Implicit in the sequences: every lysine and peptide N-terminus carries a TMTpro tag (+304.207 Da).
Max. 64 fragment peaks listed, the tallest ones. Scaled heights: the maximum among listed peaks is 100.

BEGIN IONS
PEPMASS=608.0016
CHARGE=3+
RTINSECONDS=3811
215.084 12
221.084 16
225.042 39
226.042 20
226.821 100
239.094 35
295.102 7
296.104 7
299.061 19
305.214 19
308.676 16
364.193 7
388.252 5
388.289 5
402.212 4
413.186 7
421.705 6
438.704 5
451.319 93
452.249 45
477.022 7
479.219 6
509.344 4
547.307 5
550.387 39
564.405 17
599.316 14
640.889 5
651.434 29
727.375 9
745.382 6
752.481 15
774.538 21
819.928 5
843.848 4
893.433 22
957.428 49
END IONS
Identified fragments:
ion	m/z
y1 +K	451.319
y2 +V	550.387
y3 +T	651.434
y4 +T	752.481
b1 +M[+15.9949]	452.249
b2 +F	599.316
b3 +Q	727.375
b5 +DD	957.428
b5-64	893.433
cleaved tag	305.214
Candidate: M[+15.9949]FQDDITTVK, 99%
Mods: oxidation on M1
Elemental formula: C68[13C]14H134N14[15N]4O25S
Error: -0.5 ppm
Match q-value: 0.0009
Source protein: Tryptophan 2,3-dioxygenase (kynA, Q6MM37)
Residues the ladder does not order: none

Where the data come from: Origin (species): Bdellovibrio bacteriovorus HD100. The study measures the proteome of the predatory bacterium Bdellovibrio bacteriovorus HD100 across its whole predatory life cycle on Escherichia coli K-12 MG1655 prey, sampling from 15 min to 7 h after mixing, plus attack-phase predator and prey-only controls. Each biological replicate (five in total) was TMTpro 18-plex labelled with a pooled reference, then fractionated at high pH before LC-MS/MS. Sample conditions: strain: HD100 and K-12 MG1655; material: cell pellet; genotype: wild type; medium: Ca/HEPES buffer. The digest was prepared with trypsin. MS used: Orbitrap Fusion Lumos.